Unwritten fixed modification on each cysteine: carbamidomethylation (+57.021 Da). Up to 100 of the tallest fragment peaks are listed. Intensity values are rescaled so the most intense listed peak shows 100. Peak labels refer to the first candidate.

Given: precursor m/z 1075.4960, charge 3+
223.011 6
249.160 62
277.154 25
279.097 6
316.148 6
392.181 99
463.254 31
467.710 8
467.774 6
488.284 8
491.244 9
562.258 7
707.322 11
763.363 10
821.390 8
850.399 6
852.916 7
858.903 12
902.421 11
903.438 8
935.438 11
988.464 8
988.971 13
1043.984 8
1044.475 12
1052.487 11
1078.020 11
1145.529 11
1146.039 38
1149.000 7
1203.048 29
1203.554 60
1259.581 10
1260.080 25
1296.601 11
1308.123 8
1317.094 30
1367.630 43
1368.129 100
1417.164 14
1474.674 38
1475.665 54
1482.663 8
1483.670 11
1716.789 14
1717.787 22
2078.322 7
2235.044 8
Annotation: y4 at 488.284 | y10 at 1296.601 | y12 +SV at 1482.663 | y14 +PH at 1716.789 | y14^2 at 858.903 | y15^2 +S at 902.421 | y17^2 +TA at 988.464 | y18^2 +Q at 1052.487 | y19^2 +W at 1145.529 | y20^2 +D at 1203.048 | y21^2 +L at 1259.581 | y22^2 +D at 1317.094 | y23^2 +T at 1367.630 | y24^2 +V at 1417.164 | y25^2 +D at 1474.674 | b2 +LY at 277.154 | b3 +D at 392.181 | b4 +V at 491.244 | b6 +TD at 707.322 | b8 +LD at 935.438 | y14-NH3^2 at 850.399 | y18-NH3^2 at 1043.984 | a2 at 249.160 | a4 at 463.254 | YD internal at 279.097 | DVT internal at 316.148 | y17^2 iso1 at 988.971 | y20^2 iso1 at 1203.554 | y21^2 iso1 at 1260.080 | y23^2 iso1 at 1368.129 | y12 iso1 at 1483.670 | y14 iso1 at 1717.787
Peptide matches:
#1 LYDVTDLDWQTASPHSVQEYLCDELAR [99%]
Mods: only the fixed ones
Chemical formula: C141H210N36O49S
Error: -3.3 ppm
Bonds covered: 14 of 26
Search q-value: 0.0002
Protein: Sll0185 protein (sll0185, Q55770)
Precursor neutral mass: 3223.466 Da

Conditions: Species: Synechocystis sp. PCC 6803 substr. GT-S. The sample: treatment: BS3 chemical cross-linking. Digestion protease: trypsin. Spectra from Q Exactive HF.